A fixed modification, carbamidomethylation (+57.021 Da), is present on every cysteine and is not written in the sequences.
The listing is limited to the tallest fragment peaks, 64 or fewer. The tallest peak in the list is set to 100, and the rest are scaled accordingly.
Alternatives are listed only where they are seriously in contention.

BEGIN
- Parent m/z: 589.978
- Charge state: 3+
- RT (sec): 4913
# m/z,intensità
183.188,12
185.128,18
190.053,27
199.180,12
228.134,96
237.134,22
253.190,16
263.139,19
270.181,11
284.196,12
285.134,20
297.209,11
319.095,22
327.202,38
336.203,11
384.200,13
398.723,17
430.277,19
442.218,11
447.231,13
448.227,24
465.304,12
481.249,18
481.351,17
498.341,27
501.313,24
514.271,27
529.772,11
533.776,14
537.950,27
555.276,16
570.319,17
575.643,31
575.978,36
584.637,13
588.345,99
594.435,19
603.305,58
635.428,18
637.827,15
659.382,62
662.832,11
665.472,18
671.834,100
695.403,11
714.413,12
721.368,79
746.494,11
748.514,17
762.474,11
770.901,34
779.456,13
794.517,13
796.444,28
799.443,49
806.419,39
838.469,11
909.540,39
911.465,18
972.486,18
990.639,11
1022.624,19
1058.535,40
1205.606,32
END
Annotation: 185.13 internal AL; 228.13 b(2)+; 237.13 internal VH; 270.18 internal AVV; 285.13 internal HF; 327.20 b(3)+; 336.20 internal VVH; 384.20 internal VHF; 398.72 y(8)++; 430.28 y(4)+; 447.23 y(9)-H2O++; 481.25 y(13)+++; 501.31 y(5)+; 514.27 y(14)+++; 529.77 y(10)++; 537.95 y(15)+++; 555.28 b(9)++; 588.35 y(6)+; 603.31 y(11)++; 659.38 y(7)+; 662.83 y(12)-H2O++; 671.83 y(12)++; 721.37 y(13)++; 770.90 y(14)++; 796.44 y(8)+; 806.42 y(15)++; 911.47 y(9)+; 972.49 b(8)+; 1058.54 y(10)+; 1205.61 y(11)+
Potential peptides:
* (carb)-LAVVHFFDHASAALAR: 0.99
Bonds covered: 12 of 15; Source protein: Germinal-center associated nuclear protein (MCM3AP, O60318); Residues the ladder does not order: A13-R16

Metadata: Organism of origin: Homo sapiens. The sample: strain: BT-474; material: cultured breast cancer cells; extract: full proteome, hydrophilic strong anion exchange fractionation; fraction: 11. Digested with trypsin. The fragments were produced by HCD.